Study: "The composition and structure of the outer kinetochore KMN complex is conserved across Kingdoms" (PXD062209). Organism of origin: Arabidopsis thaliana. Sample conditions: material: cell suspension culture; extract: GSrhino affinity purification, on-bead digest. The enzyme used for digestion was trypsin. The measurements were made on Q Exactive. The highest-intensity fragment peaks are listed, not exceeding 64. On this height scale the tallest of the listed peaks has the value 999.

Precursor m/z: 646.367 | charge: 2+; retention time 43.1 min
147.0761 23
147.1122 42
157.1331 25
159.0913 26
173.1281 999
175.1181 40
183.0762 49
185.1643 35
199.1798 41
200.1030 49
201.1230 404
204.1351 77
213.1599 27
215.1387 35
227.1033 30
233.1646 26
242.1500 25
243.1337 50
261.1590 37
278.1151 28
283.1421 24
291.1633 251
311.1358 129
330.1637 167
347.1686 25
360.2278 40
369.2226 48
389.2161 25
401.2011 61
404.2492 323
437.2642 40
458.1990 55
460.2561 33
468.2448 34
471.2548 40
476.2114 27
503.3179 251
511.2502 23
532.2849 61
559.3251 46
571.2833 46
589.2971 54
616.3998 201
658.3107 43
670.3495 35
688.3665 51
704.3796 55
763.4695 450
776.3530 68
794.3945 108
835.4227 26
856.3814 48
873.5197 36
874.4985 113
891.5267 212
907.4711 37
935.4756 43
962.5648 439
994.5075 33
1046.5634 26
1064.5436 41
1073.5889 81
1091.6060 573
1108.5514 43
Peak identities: 147.11 y_1+ | 204.14 y_2+ | 291.16 y_3+ | 404.25 y_4+ | 503.32 y_5+ | 616.40 y_6+ | 763.47 y_7+ | 891.53 y_8+ | 962.56 y_9+ | 1091.61 y_10+ | 201.12 b_2+ | 330.16 b_3+ | 401.20 b_4+ | 873.52 y_8-H2O+ | 874.50 y_8-NH3+ | 437.26 y_8-H2O++ | 1073.59 y_10-H2O+ | 511.25 b_5-H2O+ | 658.31 b_6-H2O+ | 173.13 a_2+ | 185.16 internal-LV-CO | 200.10 internal-AQ | 213.16 internal-LV | 215.14 internal-LE-CO | 233.16 internal-FL-CO | 243.13 internal-LE | 261.16 internal-FL | 347.17 internal-AQF | 360.23 internal-FLV | 389.22 internal-QFL | 460.26 internal-AQFL | 476.21 internal-EAQF
Peptide call: SLEAQFLVLSGK, probability 0.99
Modifications: none | Chemical formula: C59H98N14O18 | Theoretical neutral mass: 1290.7184 Da | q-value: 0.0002 | Neutral mass: 1290.719 Da